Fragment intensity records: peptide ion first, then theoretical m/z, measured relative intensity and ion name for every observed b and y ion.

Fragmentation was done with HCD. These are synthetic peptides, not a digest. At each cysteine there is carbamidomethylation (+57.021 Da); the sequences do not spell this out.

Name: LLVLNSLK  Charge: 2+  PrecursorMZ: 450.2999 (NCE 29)
147.113 2 y1+
227.175 33 b2+
260.197 2 y2+
326.244 3 b3+
337.216 2 y6++
347.229 4 y3+
461.272 10 y4+
574.356 30 y5+
673.424 100 y6+
786.508 21 y7+

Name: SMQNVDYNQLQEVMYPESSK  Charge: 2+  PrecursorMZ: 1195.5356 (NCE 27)
219.080 4 b2+
321.177 9 y3+
347.138 6 b3+
450.219 3 y4+
461.181 11 b4+
547.272 100 y5+
560.250 16 b5+
675.277 5 b6+
710.336 34 y6+
838.340 3 b7+
841.376 25 y7+
940.444 14 y8+
1069.487 14 y9+
1080.442 7 b9+
1193.526 5 b10+
1197.546 15 y10+
1310.630 16 y11+
1321.584 3 b11+
1438.688 9 y12+
1450.627 4 b12+
1549.695 4 b13+
1552.731 12 y13+
1680.736 3 b14+
1715.795 6 y14+
1830.821 20 y15+
1843.799 4 b15+
1929.890 3 y16+

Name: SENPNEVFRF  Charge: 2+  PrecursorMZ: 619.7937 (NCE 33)
166.086 10 y1+
217.082 34 b2+
322.187 10 y2+
331.125 7 b3+
428.178 2 b4+
454.735 30 y7++
469.256 21 y3+
511.756 4 y8++
568.324 18 y4+
697.367 17 y5+
811.410 21 y6+
908.462 100 y7+
1022.505 25 y8+

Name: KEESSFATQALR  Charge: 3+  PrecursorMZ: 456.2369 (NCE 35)
175.119 53 y1+
244.153 4 y4++
258.145 10 b2+
288.203 30 y2+
294.677 8 y5++
359.240 100 y3+
387.187 8 b3+
390.182 1 b7++
440.706 5 b8++
474.219 7 b4+
487.299 93 y4+
561.251 44 b5+
588.346 95 y5+
659.383 37 y6+
708.320 40 b6+
779.357 18 b7+
806.452 3 y7+

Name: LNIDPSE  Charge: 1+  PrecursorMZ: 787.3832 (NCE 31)
228.134 59 b2+
235.092 19 y2+
332.145 100 y3+
341.218 5 b3+
447.172 22 y4+
456.245 13 b4+
553.298 2 b5+
560.256 2 y5+
640.330 1 b6+

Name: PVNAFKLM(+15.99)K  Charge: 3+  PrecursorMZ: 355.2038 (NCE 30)
147.113 35 y1+
197.128 58 b2+
294.148 52 y2+
311.171 98 b3+
377.220 29 y6++
382.208 100 b4+
407.232 81 y3+
434.241 36 y7++
529.277 17 b5+
535.327 35 y4+
657.372 18 b6+
682.396 44 y5+
753.433 30 y6+
867.476 23 y7+

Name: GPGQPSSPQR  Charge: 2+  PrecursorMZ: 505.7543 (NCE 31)
155.081 13 b2+
175.119 2 y1+
212.103 6 b3+
336.177 3 y6++
340.162 21 b4+
400.230 5 y3+
477.244 3 y9++
487.262 2 y4+
574.294 5 y5+
671.347 100 y6+
799.406 2 y7+
856.427 10 y8+